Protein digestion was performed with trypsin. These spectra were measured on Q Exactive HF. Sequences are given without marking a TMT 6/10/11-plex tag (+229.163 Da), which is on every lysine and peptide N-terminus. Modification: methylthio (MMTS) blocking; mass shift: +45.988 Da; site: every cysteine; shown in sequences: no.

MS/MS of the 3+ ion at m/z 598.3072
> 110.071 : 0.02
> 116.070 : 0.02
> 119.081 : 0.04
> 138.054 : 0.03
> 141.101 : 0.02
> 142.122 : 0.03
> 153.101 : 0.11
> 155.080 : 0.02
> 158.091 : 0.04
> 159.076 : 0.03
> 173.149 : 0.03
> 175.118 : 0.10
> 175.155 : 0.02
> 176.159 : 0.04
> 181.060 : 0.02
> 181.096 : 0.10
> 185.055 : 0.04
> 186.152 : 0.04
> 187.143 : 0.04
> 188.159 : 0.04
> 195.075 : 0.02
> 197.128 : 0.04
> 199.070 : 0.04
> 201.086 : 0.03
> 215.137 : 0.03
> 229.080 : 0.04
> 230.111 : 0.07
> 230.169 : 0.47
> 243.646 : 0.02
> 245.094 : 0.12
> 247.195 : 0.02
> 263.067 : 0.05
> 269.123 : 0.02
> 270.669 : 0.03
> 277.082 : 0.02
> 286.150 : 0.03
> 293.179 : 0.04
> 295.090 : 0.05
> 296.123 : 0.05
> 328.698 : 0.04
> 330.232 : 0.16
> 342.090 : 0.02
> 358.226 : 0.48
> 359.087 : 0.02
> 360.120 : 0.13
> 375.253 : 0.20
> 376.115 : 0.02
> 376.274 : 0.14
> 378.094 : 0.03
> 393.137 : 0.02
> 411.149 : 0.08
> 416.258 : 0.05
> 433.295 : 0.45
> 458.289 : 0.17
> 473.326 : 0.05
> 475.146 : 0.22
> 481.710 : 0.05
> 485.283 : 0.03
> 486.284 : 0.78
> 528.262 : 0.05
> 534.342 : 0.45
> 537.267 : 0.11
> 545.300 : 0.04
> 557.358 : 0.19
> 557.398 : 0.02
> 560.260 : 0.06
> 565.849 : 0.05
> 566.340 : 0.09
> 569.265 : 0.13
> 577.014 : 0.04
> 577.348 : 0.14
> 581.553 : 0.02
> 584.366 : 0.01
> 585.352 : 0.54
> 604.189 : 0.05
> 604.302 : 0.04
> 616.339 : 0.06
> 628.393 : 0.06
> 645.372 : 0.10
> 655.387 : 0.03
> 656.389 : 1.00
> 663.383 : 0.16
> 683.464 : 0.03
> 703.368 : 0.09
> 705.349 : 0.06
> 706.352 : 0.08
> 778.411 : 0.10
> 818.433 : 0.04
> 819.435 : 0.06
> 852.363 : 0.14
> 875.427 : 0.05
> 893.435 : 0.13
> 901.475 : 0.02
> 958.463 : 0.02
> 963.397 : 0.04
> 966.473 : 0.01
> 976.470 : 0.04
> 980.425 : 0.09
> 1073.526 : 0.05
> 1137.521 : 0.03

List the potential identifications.
QQVAPM[Oxidation]DDETGK - 99%

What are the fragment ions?
656.389 [b4], 486.284 [b2], 585.352 [b3], 358.226 [b1], 230.169 [intact tag], 433.295 [y2], 534.342 [y3], 475.146 [int. PM[Oxidation]DD], 557.358 [a3], 458.289 [a2], 330.232 [a1], 663.383 [y4], 376.274 [y1], 893.435 [y6], 569.265 [y8++], 360.120 [int. PM[Oxidation]D], 245.094 [int. PM[Oxidation]], 537.267 [y8-CH4SO++], 645.372 [y4-H2O], 778.411 [y5], 628.393 [a4], 560.260 [y8-H2O++], 604.189 [int. PM[Oxidation]DDE], 1073.526 [y8-CH4SO], 263.067 [int. M[Oxidation]D], 875.427 [y6-H2O], 976.470 [y7-CH4SO], 378.094 [int. M[Oxidation]DD], 159.076 [int. TG], 1137.521 [y8]